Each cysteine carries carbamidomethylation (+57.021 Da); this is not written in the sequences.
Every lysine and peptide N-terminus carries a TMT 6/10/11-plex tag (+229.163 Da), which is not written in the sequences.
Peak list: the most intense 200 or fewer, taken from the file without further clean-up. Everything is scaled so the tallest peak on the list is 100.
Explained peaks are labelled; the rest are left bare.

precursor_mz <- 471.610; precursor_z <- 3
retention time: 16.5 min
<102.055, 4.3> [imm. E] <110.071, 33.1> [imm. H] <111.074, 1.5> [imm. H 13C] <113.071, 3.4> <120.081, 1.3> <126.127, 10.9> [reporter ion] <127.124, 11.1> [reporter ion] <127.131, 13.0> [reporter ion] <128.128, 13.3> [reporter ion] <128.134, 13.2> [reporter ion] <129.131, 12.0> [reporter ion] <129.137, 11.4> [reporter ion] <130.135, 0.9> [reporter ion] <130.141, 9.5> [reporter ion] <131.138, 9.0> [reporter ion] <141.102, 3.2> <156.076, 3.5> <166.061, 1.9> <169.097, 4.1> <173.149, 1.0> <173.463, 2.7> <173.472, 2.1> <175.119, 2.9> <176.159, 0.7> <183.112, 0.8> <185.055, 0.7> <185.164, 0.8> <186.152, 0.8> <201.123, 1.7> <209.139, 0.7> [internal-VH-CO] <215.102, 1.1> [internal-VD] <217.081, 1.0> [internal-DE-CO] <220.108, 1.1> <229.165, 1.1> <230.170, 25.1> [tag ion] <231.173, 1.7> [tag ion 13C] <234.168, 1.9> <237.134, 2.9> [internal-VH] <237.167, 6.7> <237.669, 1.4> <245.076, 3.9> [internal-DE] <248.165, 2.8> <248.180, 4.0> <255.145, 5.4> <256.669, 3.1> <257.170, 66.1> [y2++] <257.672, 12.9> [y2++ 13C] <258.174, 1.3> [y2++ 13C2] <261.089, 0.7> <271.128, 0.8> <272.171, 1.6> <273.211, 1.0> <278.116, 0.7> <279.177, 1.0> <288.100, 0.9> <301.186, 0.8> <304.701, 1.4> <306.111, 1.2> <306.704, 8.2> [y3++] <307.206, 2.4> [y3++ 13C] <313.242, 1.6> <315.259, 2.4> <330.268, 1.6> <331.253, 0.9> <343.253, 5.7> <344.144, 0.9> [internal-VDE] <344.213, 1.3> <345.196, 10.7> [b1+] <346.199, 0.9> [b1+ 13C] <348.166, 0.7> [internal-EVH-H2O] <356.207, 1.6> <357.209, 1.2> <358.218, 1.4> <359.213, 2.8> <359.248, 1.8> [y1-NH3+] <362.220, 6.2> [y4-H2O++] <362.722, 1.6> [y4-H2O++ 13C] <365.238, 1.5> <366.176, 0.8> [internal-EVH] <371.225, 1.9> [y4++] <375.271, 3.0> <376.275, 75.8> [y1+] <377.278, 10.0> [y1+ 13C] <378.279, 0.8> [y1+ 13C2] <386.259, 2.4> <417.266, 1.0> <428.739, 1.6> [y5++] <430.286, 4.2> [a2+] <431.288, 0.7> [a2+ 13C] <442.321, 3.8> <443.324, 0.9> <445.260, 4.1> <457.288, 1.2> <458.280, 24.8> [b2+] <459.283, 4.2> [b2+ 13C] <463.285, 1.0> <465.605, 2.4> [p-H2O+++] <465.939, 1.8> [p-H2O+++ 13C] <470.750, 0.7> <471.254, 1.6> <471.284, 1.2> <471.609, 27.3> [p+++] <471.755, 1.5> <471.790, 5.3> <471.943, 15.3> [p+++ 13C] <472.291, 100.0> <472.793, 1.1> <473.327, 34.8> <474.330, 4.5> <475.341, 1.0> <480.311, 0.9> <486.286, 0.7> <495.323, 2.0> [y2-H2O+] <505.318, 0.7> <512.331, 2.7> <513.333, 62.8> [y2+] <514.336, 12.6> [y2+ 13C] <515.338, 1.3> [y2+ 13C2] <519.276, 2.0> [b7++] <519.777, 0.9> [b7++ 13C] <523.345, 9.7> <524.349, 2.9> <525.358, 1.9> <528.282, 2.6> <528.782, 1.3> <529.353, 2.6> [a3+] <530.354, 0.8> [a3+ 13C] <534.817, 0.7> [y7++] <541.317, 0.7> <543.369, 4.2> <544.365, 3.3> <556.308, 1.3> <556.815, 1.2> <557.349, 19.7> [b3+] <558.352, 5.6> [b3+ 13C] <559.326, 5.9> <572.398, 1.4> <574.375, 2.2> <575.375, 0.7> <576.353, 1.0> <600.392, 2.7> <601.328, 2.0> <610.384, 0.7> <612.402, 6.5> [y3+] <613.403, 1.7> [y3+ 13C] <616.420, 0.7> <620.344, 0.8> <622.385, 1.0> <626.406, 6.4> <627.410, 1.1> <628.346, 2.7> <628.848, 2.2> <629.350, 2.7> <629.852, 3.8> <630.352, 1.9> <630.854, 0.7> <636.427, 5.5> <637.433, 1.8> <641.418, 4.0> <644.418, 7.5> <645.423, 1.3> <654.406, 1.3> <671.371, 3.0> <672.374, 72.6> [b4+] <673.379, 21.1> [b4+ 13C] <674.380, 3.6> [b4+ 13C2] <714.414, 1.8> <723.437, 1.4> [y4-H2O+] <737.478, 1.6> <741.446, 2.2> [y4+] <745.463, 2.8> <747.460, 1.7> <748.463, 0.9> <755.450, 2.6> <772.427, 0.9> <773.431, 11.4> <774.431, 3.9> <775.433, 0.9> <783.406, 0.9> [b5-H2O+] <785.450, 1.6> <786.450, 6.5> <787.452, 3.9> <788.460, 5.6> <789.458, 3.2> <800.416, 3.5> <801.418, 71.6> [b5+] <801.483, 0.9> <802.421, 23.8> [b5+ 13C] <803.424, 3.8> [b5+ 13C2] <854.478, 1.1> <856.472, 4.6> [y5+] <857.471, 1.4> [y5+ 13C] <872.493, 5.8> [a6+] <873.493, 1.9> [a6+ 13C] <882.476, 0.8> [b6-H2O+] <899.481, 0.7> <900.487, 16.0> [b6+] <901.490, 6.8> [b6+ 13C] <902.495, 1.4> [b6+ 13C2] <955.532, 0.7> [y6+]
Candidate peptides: {"DLVDEVHK": 0.99}
Molecular formula: C57[13C]8H107N13[15N]2O19; Calculated monoisotopic mass: 1411.8077 Da; Matched intensity: 67%; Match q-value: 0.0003

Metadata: Sampled organism(s): Thermochaetoides thermophila. The protease here was trypsin. Fragmentation: HCD; instrument: Q Exactive Plus.